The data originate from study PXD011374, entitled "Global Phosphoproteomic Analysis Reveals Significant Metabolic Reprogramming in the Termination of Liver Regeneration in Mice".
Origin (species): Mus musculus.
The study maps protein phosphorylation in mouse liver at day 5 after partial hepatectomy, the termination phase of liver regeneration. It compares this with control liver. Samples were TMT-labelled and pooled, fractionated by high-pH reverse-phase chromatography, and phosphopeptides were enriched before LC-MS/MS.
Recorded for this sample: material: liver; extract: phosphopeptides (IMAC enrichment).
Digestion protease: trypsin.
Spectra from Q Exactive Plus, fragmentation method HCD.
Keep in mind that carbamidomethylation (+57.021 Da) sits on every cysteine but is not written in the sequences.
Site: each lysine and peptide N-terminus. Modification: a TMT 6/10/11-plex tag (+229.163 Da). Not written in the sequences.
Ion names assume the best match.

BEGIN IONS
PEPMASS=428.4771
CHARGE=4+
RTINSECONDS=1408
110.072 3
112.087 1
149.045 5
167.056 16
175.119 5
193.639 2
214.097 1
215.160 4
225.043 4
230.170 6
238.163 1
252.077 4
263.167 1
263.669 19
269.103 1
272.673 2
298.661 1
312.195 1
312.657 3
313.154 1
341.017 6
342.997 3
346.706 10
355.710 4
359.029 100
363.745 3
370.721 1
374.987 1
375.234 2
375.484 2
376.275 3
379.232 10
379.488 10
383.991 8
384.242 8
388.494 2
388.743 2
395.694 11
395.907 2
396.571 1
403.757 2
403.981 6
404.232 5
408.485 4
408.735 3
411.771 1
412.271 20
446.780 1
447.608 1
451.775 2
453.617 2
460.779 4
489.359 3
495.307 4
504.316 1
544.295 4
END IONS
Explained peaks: 412.271 [y5²⁺], 263.669 [b3-H3PO4²⁺], 395.694 [b5-H3PO4²⁺], 403.981 [p-H3PO4⁴⁺], 230.170 [cleaved tag], 404.232 [p-H3PO4⁴⁺ 13C], 175.119 [y1], 495.307 [y7-H3PO4²⁺], 544.295 [y7²⁺], 312.657 [b3²⁺], 363.745 [y4²⁺], 193.639 [b1²⁺], 403.757 [y5-NH3²⁺], 312.195 [b4-H3PO4²⁺], 446.780 [y6-H3PO4²⁺], 112.087 [immonium R-NH3]
Candidates, best first:
  RAS(ph)PS(ph)PPPKR: confident, 99%
Molecular formula: C63[13C]8H123N19[15N]2O23P2
Monoisotopic mass: 1709.8785 Da
Precursor mass error: +0.5 ppm
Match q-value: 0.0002
From protein: Serine/arginine repetitive matrix protein 1 (Srrm1, Q52KI8)
Position in protein: 643-652
Observed mass: 1709.879 Da
Stretches of unproven order: A2-S3, P4-S5, P7-K9